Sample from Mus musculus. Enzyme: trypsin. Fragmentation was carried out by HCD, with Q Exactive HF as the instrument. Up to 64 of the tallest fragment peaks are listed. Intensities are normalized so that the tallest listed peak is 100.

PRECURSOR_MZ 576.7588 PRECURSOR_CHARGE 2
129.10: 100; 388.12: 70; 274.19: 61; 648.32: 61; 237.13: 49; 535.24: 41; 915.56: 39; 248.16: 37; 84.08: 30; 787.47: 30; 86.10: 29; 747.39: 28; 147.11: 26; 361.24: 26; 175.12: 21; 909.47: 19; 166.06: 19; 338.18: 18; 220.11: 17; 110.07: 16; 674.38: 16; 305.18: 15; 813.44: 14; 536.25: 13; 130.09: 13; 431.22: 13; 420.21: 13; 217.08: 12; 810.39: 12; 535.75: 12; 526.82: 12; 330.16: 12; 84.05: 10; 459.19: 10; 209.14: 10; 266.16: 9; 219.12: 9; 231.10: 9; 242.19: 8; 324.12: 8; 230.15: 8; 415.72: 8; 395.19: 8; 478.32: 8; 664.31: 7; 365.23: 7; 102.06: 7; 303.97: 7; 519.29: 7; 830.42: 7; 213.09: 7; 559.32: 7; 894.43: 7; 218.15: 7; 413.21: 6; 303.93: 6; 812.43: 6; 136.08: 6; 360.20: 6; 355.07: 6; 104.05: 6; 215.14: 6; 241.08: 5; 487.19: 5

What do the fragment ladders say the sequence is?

The 2+ precursor at m/z 576.7588 corresponds to a neutral mass of 1151.503 Da.

y series, C-terminal residue first, counted from water plus a proton (19.018):
y1 147.11: +128.09 = K
y2 218.15: +71.04 = A
y3 305.18: +87.03 = S
y4 420.21: +115.03 = D
y5 535.24: +115.03 = D
y6 648.32: +113.08 = L/I
y7 747.39: +99.07 = V
y8 894.43: +147.04 = M(+15.99)
The whole peptide (MH+) lies 258.08 above the last y ion, matching perhaps E + E

What the steps support is {258.08}M[Oxidation]VLDDSAK; they leave the rest open. Each L may be isoleucine.

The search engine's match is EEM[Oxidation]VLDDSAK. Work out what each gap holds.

258.08 Da is EE, whose residues add up to 258.085.
Total: 1151.502 Da calculated, 1151.503 Da from the precursor.

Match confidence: very high
Annotation:
84.05 → immonium E-H2O
84.08 → immonium K-NH3
86.10 → immonium L/I
102.06 → a1
104.05 → immonium M
129.10 → y1-H2O
130.09 → y1-NH3
147.11 → y1
218.15 → y2
231.10 → a2
241.08 → b2-H2O
305.18 → y3
388.12 → b3-H2O
420.21 → y4
487.19 → b4-H2O
535.24 → y5
648.32 → y6
747.39 → y7
894.43 → y8